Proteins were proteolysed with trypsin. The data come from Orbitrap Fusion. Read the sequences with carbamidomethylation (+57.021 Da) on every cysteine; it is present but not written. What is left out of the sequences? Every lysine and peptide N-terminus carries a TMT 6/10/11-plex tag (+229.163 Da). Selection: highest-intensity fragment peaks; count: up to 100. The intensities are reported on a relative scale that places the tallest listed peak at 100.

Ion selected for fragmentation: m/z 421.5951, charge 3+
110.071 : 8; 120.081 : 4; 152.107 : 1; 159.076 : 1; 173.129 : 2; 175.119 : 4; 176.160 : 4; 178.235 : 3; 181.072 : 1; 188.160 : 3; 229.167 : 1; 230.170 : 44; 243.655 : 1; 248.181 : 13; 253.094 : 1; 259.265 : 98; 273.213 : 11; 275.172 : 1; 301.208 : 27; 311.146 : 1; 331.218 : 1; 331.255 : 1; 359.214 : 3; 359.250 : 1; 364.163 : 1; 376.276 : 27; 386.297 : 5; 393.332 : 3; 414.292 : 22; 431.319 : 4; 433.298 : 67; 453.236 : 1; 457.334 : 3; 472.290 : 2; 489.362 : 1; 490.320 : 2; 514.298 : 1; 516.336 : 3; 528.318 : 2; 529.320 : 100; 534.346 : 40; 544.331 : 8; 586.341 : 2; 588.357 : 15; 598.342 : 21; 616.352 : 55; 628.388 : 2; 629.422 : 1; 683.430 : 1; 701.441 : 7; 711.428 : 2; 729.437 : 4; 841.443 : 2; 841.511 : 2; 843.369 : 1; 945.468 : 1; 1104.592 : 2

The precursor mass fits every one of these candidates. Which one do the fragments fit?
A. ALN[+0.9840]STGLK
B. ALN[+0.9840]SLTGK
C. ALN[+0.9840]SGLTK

Best fit: B
Ion matches (b and y): 6 for A, 8 for B and 5 for C.

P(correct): 99%
Matched peaks:
- TG internal, 159.076
- cleaved tag, 230.170
- a1, 273.213
- b1, 301.208
- y1-NH3, 359.250
- y1, 376.276
- a2, 386.297
- b2, 414.292
- y2, 433.298
- y3-H2O, 516.336
- b3, 529.320
- y3, 534.346
- a4, 588.357
- b4-H2O, 598.342
- b4, 616.352
- y4-H2O, 629.422
- a5, 701.441
- b5-H2O, 711.428
- b5, 729.437